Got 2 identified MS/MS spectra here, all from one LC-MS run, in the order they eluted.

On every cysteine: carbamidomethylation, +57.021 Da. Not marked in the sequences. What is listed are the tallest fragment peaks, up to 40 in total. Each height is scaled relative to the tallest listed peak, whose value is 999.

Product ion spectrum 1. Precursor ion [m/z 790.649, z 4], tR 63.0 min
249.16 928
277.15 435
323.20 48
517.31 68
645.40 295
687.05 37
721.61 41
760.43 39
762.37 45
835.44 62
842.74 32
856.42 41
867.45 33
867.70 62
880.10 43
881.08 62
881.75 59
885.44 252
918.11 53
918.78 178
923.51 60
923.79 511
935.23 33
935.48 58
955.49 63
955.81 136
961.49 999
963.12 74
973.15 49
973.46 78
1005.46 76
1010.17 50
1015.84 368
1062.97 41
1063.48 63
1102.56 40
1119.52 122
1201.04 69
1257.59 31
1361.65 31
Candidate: IYIDSNNNPERFLRENPYYDSRVVGK isolated at M+1
ID confidence: very likely, 90%
Mods: none
Molecular formula: C140H212N40O44
Organism: Homo sapiens
Labelled peaks: 645.40 [y(6)]; 323.20 [y(6)^2]; 760.43 [y(7)]; 923.51 [y(8)]; 856.42 [y(21)^3]; 885.44 [y(22)^3]; 923.79 [y(23)^3]; 961.49 [y(24)^3]; 1015.84 [y(25)^3]; 277.15 [b(2)]; 1257.59 [b(20)^2]; 249.16 [a(2)]

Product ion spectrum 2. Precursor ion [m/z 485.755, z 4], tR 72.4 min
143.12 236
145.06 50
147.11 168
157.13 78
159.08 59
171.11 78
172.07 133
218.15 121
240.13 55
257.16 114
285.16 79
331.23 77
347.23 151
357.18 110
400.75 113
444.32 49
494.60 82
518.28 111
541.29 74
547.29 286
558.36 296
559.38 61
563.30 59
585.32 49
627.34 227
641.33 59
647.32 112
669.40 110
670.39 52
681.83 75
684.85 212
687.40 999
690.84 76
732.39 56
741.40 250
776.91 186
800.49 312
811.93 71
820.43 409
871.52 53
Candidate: [Carbamyl]-SGLSALDHIRHFTDSLK
ID confidence: near certain, 99%
Mods: carbamylation on the N-terminus
Molecular formula: C84H134N26O27
Organism: Homo sapiens
Labelled peaks: 147.11 [y(1)]; 347.23 [y(3)]; 563.30 [y(5)]; 627.34 [y(10)^2]; 684.85 [y(11)^2]; 741.40 [y(12)^2]; 494.60 [y(12)^3]; 776.91 [y(13)^2]; 518.28 [y(13)^3]; 820.43 [y(14)^2]; 547.29 [b(10)^2]; 732.39 [y(12)-H2O^2]

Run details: Sample species: Homo sapiens. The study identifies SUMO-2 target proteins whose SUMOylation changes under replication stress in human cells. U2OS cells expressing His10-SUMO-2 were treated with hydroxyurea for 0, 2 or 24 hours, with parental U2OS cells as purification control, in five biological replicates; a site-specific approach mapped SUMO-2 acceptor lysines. Experimental condition: strain: U2OS; treatment: hydroxyurea; time: 24 h; extract: His10-SUMO-2 conjugate purification (denaturing). Enzyme used for proteolysis: trypsin. Precursors were fragmented using HCD.